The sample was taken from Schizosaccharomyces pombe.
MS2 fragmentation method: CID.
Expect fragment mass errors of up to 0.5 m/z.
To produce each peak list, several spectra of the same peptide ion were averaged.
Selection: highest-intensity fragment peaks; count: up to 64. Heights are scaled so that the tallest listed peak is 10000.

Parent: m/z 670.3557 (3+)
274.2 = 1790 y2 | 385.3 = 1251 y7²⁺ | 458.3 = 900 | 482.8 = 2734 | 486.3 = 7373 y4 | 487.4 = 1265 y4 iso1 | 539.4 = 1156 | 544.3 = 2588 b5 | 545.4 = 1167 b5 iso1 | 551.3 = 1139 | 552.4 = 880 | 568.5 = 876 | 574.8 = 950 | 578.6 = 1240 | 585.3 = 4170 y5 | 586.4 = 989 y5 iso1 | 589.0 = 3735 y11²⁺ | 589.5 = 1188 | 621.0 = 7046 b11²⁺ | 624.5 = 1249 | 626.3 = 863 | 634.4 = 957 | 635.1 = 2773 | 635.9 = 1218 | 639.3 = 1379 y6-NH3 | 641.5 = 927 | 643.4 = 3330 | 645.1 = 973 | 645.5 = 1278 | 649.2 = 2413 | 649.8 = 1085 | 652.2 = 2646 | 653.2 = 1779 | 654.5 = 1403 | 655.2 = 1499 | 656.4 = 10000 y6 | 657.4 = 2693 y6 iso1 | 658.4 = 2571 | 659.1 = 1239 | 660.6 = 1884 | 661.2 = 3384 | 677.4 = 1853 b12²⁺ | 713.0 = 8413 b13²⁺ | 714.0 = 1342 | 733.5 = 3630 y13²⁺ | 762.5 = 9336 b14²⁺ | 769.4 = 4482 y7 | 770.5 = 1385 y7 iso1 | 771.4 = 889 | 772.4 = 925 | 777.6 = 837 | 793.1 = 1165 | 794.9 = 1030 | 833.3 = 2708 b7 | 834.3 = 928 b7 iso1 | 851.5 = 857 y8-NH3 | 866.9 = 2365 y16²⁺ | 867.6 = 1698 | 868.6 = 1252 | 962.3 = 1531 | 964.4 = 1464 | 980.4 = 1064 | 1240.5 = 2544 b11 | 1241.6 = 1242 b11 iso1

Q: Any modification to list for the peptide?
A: Reportable modification: yes; carbamidomethylation on C7.

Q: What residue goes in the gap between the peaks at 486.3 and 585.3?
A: The gap is 99.0, which matches valine (V), residue mass 99.1.

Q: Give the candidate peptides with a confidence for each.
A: YLPGIEC[+57.0215]PPNVIAVPDVR (99%)